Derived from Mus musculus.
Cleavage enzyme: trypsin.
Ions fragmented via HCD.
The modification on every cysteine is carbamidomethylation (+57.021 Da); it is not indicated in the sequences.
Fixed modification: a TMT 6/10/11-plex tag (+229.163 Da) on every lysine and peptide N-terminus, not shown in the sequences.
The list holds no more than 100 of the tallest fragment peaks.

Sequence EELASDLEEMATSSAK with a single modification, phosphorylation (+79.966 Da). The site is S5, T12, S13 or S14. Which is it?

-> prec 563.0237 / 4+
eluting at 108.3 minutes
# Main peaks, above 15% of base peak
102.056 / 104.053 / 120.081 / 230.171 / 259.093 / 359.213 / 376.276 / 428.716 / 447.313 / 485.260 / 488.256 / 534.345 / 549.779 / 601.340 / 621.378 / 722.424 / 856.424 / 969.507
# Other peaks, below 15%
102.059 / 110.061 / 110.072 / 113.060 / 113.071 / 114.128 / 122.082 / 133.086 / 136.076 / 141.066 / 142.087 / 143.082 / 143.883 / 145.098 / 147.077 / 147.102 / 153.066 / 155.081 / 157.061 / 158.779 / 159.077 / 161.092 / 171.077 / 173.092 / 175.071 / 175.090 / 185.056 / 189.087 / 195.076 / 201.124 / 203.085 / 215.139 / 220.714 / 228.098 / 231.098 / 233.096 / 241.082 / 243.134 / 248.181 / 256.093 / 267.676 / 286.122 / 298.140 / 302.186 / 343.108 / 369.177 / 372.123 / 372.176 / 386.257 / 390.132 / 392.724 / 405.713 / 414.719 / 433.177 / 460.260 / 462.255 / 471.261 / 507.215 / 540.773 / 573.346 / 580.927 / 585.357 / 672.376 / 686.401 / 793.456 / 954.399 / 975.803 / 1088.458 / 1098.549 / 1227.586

Site = S5; peptide = EELAS(ph)DLEEMATSSAK. The observation of y5 at 722.424, y6 at 793.456 and b6 at 954.399 is consistent with S5 and inconsistent with T12. On the basis of y4 at 621.378, y5 at 722.424 and b6 at 954.399, the site that fits is S5, not S13. Putting the modification on S5 matches y3 at 534.345, y4 at 621.378 and y5 at 722.424; putting it on S14 does not.

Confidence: 99%
Ions assigned: [(102.056, "Imm-E"), (104.053, "Imm-M"), (141.066, "int SA-H2O"), (145.098, "int AT-CO"), (147.077, "int SS-CO"), (155.081, "int AT-H2O"), (157.061, "int SS-H2O"), (159.077, "int SA"), (161.092, "int TS-CO"), (171.077, "int TS-H2O"), (173.092, "int AT"), (175.071, "int SS"), (175.090, "int MA-CO"), (189.087, "int TS"), (203.085, "int MA"), (215.139, "int EL-CO"), (230.171, "tag ion"), (231.098, "int EE-CO"), (241.082, "int EE-H2O"), (243.134, "int EL"), (259.093, "int EE"), (267.676, "y3++"), (302.186, "y4-H2O++"), (359.213, "b1"), (372.123, "int EEM-H2O"), (372.176, "int LEE"), (376.276, "y1"), (390.132, "int EEM"), (433.177, "int EMAT"), (447.313, "y2"), (460.260, "a2"), (488.256, "b2"), (534.345, "y3"), (573.346, "a3"), (601.340, "b3"), (621.378, "y4"), (672.376, "b4"), (722.424, "y5"), (793.456, "y6"), (856.424, "b6-H3PO4"), (954.399, "b6"), (969.507, "b7-H3PO4"), (1098.549, "b8-H3PO4"), (1227.586, "b9-H3PO4")]